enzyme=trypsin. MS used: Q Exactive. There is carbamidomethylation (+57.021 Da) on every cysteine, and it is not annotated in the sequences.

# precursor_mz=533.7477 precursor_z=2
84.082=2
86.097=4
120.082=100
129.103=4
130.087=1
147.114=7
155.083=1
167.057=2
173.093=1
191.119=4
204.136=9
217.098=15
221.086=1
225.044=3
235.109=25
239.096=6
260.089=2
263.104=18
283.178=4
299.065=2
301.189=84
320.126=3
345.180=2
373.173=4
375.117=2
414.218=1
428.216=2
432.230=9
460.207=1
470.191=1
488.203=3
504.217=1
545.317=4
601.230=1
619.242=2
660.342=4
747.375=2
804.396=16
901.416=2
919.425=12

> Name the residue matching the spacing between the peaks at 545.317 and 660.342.
gap=115.025; residue=aspartate (D); residue mass=115.027

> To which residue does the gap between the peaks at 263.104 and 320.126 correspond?
Observed difference: 57.022. Matching residue: glycine (G). Residue mass: 57.021.

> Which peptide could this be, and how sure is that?
FDGSDLMPGK
Probability correct: 99%

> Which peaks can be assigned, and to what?
84.082 imm. K-NH3
86.097 imm. L/I
120.082 imm. F
129.103 y1-H2O
130.087 y1-NH3
147.114 y1
155.083 PG internal
204.136 y2
235.109 a2
260.089 DGS internal
263.104 b2
283.178 y3-H2O
301.189 y3
320.126 b3
373.173 GSDL internal
375.117 DGSD internal
414.218 y4-H2O
432.230 y4
545.317 y5
660.342 y6
747.375 y7
804.396 y8
901.416 y9-H2O
919.425 y9

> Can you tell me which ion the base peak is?
The peak at m/z 120.082 is imm. F: the immonium ion of phenylalanine.

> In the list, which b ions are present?
b2 and b3.

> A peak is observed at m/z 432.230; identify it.
m/z 432.230 is assigned as y4, that is, the last 4 residues (MPGK), charge 1+.